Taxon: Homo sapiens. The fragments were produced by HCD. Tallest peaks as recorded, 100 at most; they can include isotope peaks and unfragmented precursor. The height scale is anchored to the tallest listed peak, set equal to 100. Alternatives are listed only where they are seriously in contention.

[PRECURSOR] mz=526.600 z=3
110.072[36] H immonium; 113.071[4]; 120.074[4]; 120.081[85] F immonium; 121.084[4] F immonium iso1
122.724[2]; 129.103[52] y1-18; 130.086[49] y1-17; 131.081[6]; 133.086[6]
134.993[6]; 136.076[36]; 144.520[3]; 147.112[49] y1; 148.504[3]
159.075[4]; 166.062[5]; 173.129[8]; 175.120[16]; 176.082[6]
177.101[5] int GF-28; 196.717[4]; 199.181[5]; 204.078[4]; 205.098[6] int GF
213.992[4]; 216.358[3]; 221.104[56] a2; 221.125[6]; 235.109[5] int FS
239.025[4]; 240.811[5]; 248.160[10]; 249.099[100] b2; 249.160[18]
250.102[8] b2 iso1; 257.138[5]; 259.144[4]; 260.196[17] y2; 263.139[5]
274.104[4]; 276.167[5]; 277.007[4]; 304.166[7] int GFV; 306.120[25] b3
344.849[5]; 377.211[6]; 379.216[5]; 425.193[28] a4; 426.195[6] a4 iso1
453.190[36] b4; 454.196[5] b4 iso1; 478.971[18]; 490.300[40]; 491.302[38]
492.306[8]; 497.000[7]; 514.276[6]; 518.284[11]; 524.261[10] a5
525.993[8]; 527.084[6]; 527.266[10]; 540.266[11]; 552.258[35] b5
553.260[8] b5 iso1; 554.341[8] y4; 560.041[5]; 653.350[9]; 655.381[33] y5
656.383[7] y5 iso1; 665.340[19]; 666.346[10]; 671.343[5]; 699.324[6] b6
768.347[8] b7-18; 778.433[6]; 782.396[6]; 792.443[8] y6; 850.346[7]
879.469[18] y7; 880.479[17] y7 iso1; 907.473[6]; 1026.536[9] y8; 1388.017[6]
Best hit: (pyro)-QHGFVFSHTFFIK (prob. 0.99)
Monoisotopic mass: 1576.7827 Da | Share of listed intensity explained: 62% | Taxon: Homo sapiens | Order not fixed by the main ion series: Q1-H2